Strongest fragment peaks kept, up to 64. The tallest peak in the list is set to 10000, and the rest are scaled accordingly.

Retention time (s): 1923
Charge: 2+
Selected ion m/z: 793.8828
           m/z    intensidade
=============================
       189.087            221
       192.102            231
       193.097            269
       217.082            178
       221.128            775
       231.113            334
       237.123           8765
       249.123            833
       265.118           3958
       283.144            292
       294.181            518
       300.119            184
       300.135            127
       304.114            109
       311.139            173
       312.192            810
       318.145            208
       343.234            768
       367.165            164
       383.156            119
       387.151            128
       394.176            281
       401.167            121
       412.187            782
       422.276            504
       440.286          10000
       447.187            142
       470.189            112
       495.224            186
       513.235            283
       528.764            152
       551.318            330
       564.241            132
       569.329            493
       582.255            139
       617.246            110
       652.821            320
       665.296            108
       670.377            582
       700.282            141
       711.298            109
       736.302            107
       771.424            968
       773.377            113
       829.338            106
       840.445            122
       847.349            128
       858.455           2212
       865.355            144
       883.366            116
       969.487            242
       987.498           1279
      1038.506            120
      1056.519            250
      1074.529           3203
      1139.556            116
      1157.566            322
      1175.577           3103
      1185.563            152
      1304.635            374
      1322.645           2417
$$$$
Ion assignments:
- 189.087: internal TS
- 217.082: internal SE
- 221.128: internal FT-28
- 231.113: internal FT-18
- 237.123: a2
- 249.123: internal FT
- 265.118: b2
- 283.144: internal YF-28
- 294.181: internal PPV
- 304.114: internal SES
- 311.139: internal YF
- 343.234: y3
- 394.176: b3-18
- 412.187: b3
- 422.276: y4-18
- 440.286: y4
- 495.224: b4-18
- 513.235: b4
- 528.764: y10-18^2
- 551.318: y5-18
- 569.329: y5
- 582.255: b5-18
- 652.821: y12-18^2
- 670.377: y6
- 711.298: b6-18
- 771.424: y7
- 840.445: y8-18
- 858.455: y8
- 969.487: y9-18
- 987.498: y9
- 1056.519: y10-18
- 1074.529: y10
- 1157.566: y11-18
- 1175.577: y11
- 1304.635: y12-18
- 1322.645: y12
Interpretation: TYFTSESTTEPPVK (high, 99%)
Modifications: none
Precursor error: -0.1 ppm
Explained intensity: 92%
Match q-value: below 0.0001
Species: Chaetomium thermophilum
Observed mass: 1585.751 Da

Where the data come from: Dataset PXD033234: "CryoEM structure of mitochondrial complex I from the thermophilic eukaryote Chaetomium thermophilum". The sample derives from Thermochaetoides thermophila. Purified complex I reduced with TCEP, alkylated with IAA, digested on S-Trap, C18 desalted; nanoLC on 50 cm C18 column, 45 min gradient, Orbitrap Fusion Lumos data-dependent HCD. Sample details: material: purified mitochondrial complex I. Peptides were produced with trypsin as the protease. Fragment spectra were generated by HCD and measured on Orbitrap Fusion Lumos.